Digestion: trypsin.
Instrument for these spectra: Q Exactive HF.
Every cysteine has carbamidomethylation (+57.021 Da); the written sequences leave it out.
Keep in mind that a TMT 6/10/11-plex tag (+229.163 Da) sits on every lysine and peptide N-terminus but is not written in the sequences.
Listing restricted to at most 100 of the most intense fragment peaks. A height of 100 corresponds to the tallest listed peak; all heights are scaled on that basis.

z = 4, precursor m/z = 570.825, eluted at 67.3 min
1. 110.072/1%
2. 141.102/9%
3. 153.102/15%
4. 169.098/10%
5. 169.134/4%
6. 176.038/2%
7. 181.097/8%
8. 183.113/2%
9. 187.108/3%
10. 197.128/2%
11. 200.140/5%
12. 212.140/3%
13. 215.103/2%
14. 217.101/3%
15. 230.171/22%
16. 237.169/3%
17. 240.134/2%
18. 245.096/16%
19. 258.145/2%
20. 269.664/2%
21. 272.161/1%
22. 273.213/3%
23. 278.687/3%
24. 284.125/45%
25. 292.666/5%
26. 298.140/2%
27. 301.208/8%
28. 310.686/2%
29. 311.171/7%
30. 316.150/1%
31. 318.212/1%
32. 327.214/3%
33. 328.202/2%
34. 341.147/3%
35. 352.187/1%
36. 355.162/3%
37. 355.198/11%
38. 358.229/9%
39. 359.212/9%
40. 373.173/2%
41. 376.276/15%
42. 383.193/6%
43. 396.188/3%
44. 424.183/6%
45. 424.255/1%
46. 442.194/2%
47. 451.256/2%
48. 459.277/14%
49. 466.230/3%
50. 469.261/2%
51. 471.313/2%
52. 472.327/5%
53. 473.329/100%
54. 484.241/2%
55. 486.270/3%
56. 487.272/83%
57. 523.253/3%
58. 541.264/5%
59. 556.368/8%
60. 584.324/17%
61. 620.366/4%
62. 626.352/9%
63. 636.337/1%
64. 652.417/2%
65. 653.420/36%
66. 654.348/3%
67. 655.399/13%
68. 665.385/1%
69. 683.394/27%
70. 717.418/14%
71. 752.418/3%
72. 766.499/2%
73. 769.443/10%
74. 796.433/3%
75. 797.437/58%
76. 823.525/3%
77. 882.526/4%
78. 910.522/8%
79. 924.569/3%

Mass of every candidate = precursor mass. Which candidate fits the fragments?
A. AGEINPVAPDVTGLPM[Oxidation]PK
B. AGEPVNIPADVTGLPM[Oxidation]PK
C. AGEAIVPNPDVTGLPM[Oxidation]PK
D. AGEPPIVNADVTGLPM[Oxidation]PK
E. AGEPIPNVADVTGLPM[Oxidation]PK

Candidate B.

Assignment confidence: confident, 99%
Annotated peaks:
internal-PA-28 141.102
internal-PA 169.098
internal-PV-28 169.134
internal-DV-28 187.108
internal-PV 197.128
internal-DV 215.103
internal-PM[Oxidation]-28 217.101
intact tag 230.171
y2^2+ 237.169
internal-VTG-18 240.134
internal-PM[Oxidation] 245.096
internal-VTG 258.145
internal-TGL 272.161
a1 273.213
y3-64^2+ 278.687
internal-GEP 284.125
internal-DVT-18 298.140
b1 301.208
y3^2+ 310.686
internal-PVN 311.171
internal-DVT 316.150
y4-64^2+ 327.214
b2 358.229
y4^2+ 359.212
internal-DVTG 373.173
y1 376.276
internal-GEPV 383.193
internal-PVNI 424.255
a3 459.277
b3-18 469.261
y2 473.329
internal-PADVT 484.241
b3 487.272
internal-PADVTG 541.264
y3-64 556.368
b4 584.324
y3 620.366
y4-64 653.420
a5 655.399
b5-18 665.385
b5 683.394
y4 717.418
y5-64 766.499
a6 769.443
b6 797.437
y6-64 823.525
a7 882.526
b7 910.522
y7-64 924.569